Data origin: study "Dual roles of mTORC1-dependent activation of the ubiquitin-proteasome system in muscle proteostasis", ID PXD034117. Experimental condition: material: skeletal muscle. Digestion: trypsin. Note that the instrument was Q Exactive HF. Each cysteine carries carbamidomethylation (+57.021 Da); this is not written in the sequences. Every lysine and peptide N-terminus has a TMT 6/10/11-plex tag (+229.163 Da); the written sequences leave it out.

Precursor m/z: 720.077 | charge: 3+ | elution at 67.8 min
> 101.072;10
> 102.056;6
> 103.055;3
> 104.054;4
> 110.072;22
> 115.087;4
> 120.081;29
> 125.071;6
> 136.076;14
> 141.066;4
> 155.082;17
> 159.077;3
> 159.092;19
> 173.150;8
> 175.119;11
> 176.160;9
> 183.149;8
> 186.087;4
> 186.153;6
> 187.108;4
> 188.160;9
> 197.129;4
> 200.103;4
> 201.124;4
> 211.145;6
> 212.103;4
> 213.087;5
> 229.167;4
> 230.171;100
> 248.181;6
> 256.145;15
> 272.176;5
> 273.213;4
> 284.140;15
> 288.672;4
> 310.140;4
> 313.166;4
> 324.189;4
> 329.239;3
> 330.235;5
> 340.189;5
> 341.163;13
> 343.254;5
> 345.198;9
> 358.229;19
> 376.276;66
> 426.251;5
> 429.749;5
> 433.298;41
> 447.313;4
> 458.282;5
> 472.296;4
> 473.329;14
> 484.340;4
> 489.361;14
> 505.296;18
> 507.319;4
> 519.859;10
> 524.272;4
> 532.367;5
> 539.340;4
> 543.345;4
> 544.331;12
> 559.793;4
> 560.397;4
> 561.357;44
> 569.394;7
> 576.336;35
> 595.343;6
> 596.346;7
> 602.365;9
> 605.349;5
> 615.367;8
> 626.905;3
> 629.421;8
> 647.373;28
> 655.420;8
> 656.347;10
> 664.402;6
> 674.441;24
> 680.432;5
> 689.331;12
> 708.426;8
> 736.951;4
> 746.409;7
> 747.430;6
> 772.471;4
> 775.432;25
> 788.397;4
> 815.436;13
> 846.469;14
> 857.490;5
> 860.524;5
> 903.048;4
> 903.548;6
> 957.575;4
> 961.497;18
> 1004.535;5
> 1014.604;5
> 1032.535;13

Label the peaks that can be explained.
y1 = 376.28 | y2 = 433.30 | y3 = 561.36 | y4 = 674.44 | y5 = 860.52 | y6 = 957.58 | y7 = 1014.60 | b1 = 358.23 | b2 = 505.30 | b3 = 576.34 | b4 = 647.37 | b5 = 775.43 | b6 = 846.47 | y3-H2O = 543.35 | y3-NH3 = 544.33 | a1 = 330.24 | int GPW = 341.16 | Imm-Q = 101.07 | Imm-F = 120.08 | Imm-W = 159.09 | whole tag = 230.17

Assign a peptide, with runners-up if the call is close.
QFAAQANAIGPWIQGK
Est. probability: 99%
Next best: -

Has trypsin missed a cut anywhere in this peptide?
No, none.

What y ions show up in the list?
y1, y2, y3, y4, y5, y6 and y7.